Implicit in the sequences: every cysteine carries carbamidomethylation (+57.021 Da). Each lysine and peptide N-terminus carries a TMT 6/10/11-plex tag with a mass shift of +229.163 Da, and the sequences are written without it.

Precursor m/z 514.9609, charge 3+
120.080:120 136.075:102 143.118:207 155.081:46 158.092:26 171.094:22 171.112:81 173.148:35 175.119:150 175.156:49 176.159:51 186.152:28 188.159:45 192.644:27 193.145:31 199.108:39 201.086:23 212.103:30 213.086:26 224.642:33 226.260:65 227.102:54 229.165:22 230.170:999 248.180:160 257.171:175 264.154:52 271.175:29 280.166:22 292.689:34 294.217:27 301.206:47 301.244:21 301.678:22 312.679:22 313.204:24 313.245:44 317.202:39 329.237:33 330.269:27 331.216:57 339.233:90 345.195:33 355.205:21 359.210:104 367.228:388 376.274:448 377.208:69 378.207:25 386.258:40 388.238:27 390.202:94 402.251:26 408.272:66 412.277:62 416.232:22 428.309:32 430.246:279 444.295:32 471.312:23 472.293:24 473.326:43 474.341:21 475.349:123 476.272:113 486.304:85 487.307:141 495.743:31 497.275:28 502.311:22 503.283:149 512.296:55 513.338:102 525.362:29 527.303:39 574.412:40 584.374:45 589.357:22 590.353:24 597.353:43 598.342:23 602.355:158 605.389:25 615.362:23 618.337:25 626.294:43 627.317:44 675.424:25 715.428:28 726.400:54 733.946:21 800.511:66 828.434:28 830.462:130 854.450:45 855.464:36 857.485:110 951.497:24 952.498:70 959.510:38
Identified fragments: whole tag (230.170), y2++ (257.171), y3++ (292.689), y1 (376.274), b1 (390.202), b2 (503.283), y7-NH3++ (512.296), y2 (513.338), y3 (584.374), b3 (602.355), b4 (715.428), y5 (828.434), b5 (830.462), b6 (959.510)
Candidate peptides:
- CLVIDEAHK (confident)
Mods: only the fixed ones | Chemical formula: C62[13C]8H117N15[15N]2O19S | Mass error: -2.1 ppm | Backbone bonds with an ion: 8 of 8 | Organism: Homo sapiens | Measured neutral mass: 1541.861 Da | Order not shown by the fragments: none

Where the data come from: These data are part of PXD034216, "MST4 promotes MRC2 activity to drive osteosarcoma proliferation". Sample species: Homo sapiens. Conditions of this sample: strain: SaOS-2; material: osteosarcoma cells; tmt mix: MST4 overexpression and empty vector control, three replicates each. The peptides result from digestion with trypsin. Fragmentation was carried out by HCD, with Orbitrap Fusion as the instrument.